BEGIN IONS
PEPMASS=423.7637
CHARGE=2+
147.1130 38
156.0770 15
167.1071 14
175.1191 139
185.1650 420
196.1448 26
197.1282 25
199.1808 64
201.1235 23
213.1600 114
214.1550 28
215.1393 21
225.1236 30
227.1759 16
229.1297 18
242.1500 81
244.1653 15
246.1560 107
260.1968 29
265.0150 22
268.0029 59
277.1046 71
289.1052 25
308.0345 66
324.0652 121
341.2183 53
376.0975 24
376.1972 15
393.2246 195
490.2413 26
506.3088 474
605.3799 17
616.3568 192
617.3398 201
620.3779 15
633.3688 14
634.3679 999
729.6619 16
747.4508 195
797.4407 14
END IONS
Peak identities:
y1	175.1191
a2	185.1650
b2	213.1600
internal-LQ-CO	214.1550
y2-NH3	229.1297
internal-LQ	242.1500
y2	246.1560
b3	341.2183
y3-NH3	376.1972
y3	393.2246
y4	506.3088
y5-NH3	617.3398
y5	634.3679
y6	747.4508
Putative peptide: VLQLFAR, probability 99%
Formula: C40H67N11O9
Calculated monoisotopic mass: 845.5123 Da
Explained intensity: 75%
Cleavages seen: 6 of 6
Neutral mass: 845.513 Da
Residues the ladder does not order: none

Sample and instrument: Species: Mus musculus. Sample details: material: RNA pull-down eluate from differentiated neuronal cell lysate; extract: desthiobiotinylated RNA affinity purification. The peptides result from digestion with trypsin. Instrument: Q Exactive HF. Peaks come from MaxQuant's processed lists, in which most multiply charged fragments are given as 1+.